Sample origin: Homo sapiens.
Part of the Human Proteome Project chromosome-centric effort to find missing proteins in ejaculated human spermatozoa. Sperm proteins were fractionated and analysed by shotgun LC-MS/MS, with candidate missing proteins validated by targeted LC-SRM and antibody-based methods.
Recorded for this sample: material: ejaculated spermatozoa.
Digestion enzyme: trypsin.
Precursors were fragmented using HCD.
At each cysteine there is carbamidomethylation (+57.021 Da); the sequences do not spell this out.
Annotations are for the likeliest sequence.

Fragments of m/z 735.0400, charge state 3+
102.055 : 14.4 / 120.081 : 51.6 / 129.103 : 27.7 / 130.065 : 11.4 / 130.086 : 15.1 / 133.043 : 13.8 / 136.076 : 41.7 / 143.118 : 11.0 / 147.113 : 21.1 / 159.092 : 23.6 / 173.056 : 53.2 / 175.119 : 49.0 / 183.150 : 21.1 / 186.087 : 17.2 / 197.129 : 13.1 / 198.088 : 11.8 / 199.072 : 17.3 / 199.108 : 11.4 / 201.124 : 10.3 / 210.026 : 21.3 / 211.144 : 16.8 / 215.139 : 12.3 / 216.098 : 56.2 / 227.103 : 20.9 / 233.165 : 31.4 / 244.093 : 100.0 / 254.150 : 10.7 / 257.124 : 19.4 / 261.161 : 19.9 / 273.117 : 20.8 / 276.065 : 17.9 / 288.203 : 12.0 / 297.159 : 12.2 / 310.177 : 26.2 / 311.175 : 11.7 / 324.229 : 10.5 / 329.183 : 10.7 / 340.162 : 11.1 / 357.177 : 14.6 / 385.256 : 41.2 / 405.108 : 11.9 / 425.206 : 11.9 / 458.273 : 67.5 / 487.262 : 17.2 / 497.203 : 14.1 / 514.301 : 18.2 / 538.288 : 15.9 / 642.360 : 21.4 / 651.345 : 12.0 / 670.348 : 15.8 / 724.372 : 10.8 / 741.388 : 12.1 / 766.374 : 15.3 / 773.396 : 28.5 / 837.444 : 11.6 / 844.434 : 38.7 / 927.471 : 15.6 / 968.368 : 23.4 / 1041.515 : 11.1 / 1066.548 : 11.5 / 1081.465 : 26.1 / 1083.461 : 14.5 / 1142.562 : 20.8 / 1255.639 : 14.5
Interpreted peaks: 175.12 y(1)+, 288.20 y(2)+, 385.26 y(3)+, 514.30 y(4)+, 642.36 y(5)+, 773.40 y(6)+, 844.43 y(7)+, 173.06 b(2)+, 244.09 b(3)+, 357.18 b(4)+, 927.47 y(8)-CH4SO+, 1041.52 y(9)-CH4SO+, 1142.56 y(10)-CH4SO+, 1255.64 y(11)-CH4SO+, 216.10 a(3)+, 329.18 a(4)+, 257.12 internal-ANA, 102.06 immonium E
Best hit: DGAIANAATVLTNM(ox)AMQEPLR - 90%
Protein's organism: Homo sapiens